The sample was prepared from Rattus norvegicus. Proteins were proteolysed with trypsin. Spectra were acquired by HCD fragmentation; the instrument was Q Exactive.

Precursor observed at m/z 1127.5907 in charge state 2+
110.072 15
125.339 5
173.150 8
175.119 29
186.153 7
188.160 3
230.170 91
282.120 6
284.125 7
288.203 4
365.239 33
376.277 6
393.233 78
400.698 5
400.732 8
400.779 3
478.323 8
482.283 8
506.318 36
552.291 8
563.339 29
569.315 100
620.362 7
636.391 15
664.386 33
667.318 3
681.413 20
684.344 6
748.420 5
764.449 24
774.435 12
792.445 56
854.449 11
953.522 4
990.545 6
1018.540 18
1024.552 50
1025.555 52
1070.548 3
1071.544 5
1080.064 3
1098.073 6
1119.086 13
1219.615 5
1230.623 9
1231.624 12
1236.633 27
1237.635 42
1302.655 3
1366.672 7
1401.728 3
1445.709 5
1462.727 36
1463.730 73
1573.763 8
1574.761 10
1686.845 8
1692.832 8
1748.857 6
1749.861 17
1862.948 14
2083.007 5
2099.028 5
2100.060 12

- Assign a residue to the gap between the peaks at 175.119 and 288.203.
  The distance between the peaks is 113.084, which fits the residue mass of leucine or isoleucine (L/I), 113.084.

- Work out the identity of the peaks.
  110.072,immonium H
175.119,y1
230.170,whole tag
282.120,int(SGH)
284.125,int(PDA)
288.203,y2
365.239,a1
393.233,b1
478.323,a2
482.283,y4
506.318,b2
552.291,y5-NH3
563.339,b3
569.315,y5
636.391,a4
664.386,b4
667.318,y6-NH3
684.344,y6
764.449,a5
774.435,b5-H2O
792.445,b5
854.449,y8
953.522,y9
990.545,a7
1018.540,b7
1024.552,y10
1025.555,y10 13C
1219.615,y12-NH3
1230.623,b9
1231.624,b9 13C
1236.633,y12
1445.709,y14-NH3
1462.727,y14
1573.763,y15-NH3
1574.761,y15-NH3 13C
1748.857,y17

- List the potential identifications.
  [+229.1629]-YLGTQPEPDAVGLDSGHIR
Posterior probability: 0.99

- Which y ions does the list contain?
  y1, y2, y4, y5, y6, y8, y9, y10, y12, y14 and y17.

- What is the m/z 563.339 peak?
  m/z 563.339, ion b3, the first 3 residues (YLG), charge 1+.

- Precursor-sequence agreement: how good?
  With a calculated m/z of 1127.5869, the error comes to +3.4 ppm.

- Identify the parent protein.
  Thiosulfate sulfurtransferase (Tst, P24329), residues 188 to 206.